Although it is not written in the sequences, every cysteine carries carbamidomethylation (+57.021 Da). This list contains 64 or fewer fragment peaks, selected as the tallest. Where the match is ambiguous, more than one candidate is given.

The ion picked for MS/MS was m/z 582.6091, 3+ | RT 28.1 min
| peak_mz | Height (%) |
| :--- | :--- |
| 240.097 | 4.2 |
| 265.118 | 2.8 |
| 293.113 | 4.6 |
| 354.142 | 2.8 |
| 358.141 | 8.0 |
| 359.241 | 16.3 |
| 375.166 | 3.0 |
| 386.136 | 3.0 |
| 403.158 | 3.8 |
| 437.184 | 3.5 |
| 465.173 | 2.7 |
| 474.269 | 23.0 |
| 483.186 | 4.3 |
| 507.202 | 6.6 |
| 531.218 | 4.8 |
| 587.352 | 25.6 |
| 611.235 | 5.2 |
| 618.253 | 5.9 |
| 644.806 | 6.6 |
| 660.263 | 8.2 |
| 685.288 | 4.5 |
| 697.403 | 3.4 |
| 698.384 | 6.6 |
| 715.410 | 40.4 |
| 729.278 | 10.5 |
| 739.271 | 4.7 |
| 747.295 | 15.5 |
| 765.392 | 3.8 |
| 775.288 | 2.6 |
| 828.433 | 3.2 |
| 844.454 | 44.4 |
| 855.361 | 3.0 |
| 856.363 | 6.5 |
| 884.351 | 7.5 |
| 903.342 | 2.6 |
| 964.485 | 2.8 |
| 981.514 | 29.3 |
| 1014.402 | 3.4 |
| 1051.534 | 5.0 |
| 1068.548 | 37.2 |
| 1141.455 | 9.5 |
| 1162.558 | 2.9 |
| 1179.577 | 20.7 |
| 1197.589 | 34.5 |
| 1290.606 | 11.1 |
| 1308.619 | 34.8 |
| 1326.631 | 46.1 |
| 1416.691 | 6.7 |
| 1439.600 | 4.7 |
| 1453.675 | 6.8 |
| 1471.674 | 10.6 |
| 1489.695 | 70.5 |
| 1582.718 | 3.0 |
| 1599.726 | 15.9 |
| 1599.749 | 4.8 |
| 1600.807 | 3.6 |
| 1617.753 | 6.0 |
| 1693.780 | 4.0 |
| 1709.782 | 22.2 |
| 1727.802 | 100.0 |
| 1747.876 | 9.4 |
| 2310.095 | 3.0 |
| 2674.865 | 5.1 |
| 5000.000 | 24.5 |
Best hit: QQYEESHEQIDALR - 99%
Formula: C73H112N22O28
Monoisotopic mass: 1744.8016 Da
Precursor error: +2.2 ppm
Intensity explained: 64%
Backbone bonds with an ion: 11 of 13
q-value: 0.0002
Observed mass: 1744.805 Da
Order not fixed by the main ion series: A12-R14
Fragment ions: 240.097 = b2-NH3, 265.118 = internal YE-CO, 293.113 = internal YE, 354.142 = internal ESH, 359.241 = y3, 403.158 = b3-NH3, 474.269 = y4, 483.186 = internal EESH, 507.202 = b8-H2O²⁺, 531.218 = b4-H2O, 587.352 = y5, 660.263 = b5-H2O, 685.288 = b11-H2O²⁺, 697.403 = y6-H2O, 698.384 = y6-NH3, 715.410 = y6, 747.295 = b6-H2O, 844.454 = y7, 884.351 = b7-H2O, 964.485 = y8-NH3, 981.514 = y8, 1068.548 = y9, 1141.455 = b9-H2O, 1179.577 = y10-H2O, 1197.589 = y10, 1308.619 = y11-H2O, 1326.631 = y11, 1471.674 = y12-H2O, 1489.695 = y12, 1599.749 = y13-H2O, 1617.753 = y13

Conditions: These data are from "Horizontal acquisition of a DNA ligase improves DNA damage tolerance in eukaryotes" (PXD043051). Source species: Adineta vaga. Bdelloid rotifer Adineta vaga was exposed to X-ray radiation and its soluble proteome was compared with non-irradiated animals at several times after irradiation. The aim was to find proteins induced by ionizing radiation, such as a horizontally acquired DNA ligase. Sample details: material: whole animal soluble protein extract. Protein cleavage by trypsin. The instrument used was timsTOF Pro.